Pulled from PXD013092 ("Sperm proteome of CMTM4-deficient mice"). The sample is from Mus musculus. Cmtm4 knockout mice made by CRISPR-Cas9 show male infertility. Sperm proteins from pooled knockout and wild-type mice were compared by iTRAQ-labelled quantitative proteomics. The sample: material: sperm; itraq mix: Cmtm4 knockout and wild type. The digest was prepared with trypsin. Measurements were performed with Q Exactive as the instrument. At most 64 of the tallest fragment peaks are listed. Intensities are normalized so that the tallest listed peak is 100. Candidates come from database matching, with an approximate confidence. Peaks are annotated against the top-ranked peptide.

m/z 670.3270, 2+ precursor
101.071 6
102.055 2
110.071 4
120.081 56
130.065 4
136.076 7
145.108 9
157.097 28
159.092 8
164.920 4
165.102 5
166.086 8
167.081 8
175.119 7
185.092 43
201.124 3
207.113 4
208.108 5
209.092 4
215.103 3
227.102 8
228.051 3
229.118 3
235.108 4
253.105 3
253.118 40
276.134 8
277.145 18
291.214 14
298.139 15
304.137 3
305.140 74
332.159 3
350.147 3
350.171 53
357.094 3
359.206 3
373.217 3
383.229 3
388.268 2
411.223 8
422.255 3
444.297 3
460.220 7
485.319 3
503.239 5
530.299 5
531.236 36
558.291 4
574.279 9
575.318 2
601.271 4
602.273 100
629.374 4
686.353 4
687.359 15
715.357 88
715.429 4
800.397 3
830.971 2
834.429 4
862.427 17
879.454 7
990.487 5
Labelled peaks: 166.086 [y1]; 253.118 [y2]; 350.171 [y3]; 305.140 [b1]; 531.236 [b3]; 602.273 [b4]; 715.357 [b5]; 862.427 [b6]; 990.487 [b7]; 235.108 [y2-18]; 332.159 [y3-18]; 460.220 [y4-18]; 277.145 [a1]; 503.239 [a3]; 574.279 [a4]; 687.359 [a5]; 834.429 [a6]; 157.097 [int PS-28]; 167.081 [int PS-18]; 185.092 [int PS]; 209.092 [int PE-18]; 227.102 [int PE]; 276.134 [int FQ]; 298.139 [int PEA]; 411.223 [int PEAI]; 558.291 [int PEAIF]; 686.353 [int PEAIFQ]; 101.071 [Imm-Q]; 102.055 [Imm-E]; 120.081 [Imm-F]; 145.108 [intact tag]
Call: [iTRAQ4plex]-C[Carbamidomethyl]PEAIFQPSF 50%; alternatively [iTRAQ4plex]-C[Carbamidomethyl]PEALFQPSF 50%
The sequence fits with Ile and with Leu.
Precursor neutral mass: 1338.639 Da